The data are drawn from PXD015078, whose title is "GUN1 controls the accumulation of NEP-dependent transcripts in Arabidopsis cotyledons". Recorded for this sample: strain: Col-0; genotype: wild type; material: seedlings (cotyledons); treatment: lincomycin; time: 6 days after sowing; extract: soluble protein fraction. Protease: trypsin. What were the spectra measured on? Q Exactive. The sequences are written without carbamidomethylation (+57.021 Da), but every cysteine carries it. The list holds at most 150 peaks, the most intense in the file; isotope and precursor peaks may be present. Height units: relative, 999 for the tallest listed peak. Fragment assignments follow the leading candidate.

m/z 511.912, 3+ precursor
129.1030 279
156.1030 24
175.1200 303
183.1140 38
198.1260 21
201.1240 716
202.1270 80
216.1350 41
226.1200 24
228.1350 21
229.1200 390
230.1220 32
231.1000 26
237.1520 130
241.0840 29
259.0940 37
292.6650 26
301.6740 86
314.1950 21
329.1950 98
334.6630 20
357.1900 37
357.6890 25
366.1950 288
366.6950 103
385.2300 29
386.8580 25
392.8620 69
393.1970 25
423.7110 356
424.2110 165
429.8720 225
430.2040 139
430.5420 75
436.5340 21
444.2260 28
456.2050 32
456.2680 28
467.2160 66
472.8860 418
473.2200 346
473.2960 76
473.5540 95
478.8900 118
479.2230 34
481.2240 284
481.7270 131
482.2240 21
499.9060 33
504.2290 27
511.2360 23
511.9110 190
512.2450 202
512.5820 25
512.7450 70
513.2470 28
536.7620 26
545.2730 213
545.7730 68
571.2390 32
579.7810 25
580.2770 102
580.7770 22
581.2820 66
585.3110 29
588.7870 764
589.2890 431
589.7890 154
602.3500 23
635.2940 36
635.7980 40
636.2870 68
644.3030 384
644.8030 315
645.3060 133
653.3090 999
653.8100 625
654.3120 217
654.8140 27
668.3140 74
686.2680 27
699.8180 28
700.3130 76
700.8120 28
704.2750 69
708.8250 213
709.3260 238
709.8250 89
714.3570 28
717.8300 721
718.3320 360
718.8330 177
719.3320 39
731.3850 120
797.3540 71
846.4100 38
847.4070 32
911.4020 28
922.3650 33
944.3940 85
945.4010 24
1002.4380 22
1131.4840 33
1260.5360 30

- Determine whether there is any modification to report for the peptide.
  No, nothing to report.

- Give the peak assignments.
  175.1200 [y1 +R] | 473.2960 [y4 +AAR] | 237.1520 [y4++] | 301.6740 [y5++ +E] | 731.3850 [y6 +E] | 366.1950 [y6++] | 846.4100 [y7 +D] | 423.7110 [y7++] | 481.2240 [y8++ +D] | 545.2730 [y9++ +K] | 588.7870 [y10++ +S] | 392.8620 [y10+++] | 653.3090 [y11++ +E] | 717.8300 [y12++ +E] | 478.8900 [y12+++] | 229.1200 [b2 +VE] | 314.1950 [y2-NH3] | 385.2300 [y3-NH3] | 456.2680 [y4-NH3] | 585.3110 [y5-NH3] | 292.6650 [y5-H2O++] | 714.3570 [y6-NH3] | 357.1900 [y6-H2O++] | 536.7620 [y9-NH3++] | 579.7810 [y10-H2O++] | 580.2770 [y10-NH3++] | 644.3030 [y11-H2O++] | 708.8250 [y12-H2O++] | 201.1240 [a2] | 511.9110 [parent+++] | 198.1260 [int SK-H2O] | 216.1350 [int SK] | 231.1000 [int EE-CO] | 241.0840 [int EE-H2O] | 259.0940 [int EE] | 202.1270 [a2 13C] | 230.1220 [b2 13C] | 357.6890 [y6-H2O++ 13C] | 366.6950 [y6++ 13C] | 393.1970 [y10+++ 13C] | 424.2110 [y7++ 13C] | 479.2230 [y12+++ 13C] | 481.7270 [y8++ 13C] | 482.2240 [y8++ 13C2] | 512.2450 [parent+++ 13C] | 512.5820 [parent+++ 13C2] | 545.7730 [y9++ 13C] | 580.7770 [y10-NH3++ 13C] | 589.2890 [y10++ 13C] | 589.7890 [y10++ 13C2] | 644.8030 [y11-H2O++ 13C] | 645.3060 [y11-H2O++ 13C2] | 653.8100 [y11++ 13C] | 654.3120 [y11++ 13C2] | 654.8140 [y11++ 13C3] | 709.3260 [y12-H2O++ 13C] | 709.8250 [y12-H2O++ 13C2] | 718.3320 [y12++ 13C] | 718.8330 [y12++ 13C2] | 719.3320 [y12++ 13C3] | 847.4070 [y7 13C]

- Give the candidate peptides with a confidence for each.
  VEESKDDEEAARR
P(correct): 0.99